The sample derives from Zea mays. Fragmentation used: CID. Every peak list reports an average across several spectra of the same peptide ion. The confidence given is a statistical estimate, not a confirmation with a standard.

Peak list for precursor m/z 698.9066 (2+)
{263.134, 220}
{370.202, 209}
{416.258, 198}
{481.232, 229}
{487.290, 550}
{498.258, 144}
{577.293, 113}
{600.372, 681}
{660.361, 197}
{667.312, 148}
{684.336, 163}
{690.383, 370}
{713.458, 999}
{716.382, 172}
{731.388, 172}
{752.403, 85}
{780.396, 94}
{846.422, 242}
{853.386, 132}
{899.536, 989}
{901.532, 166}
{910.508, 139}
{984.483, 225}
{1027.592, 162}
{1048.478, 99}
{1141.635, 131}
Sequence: LAANQWLLALQR
Confidence: very high, 99%
Alternative assignments: none in contention
Modified residues: none
Chemical formula: C64H105N19O16
Calculated mass: 1395.7987 Da
Explained intensity: 74%
Bond coverage: 7 of 11
Order not shown by the fragments: L1-A3, L10-R12
Interpreted peaks: 370.20 [b4], 416.26 [y3], 481.23 [b5-NH3], 487.29 [y4], 498.26 [b5], 600.37 [y5], 667.31 [b6-NH3], 684.34 [b6], 690.38 [precursor-NH3^2], 713.46 [y6], 780.40 [b7-NH3], 899.54 [y7], 910.51 [b8], 1027.59 [y8], 1141.64 [y9]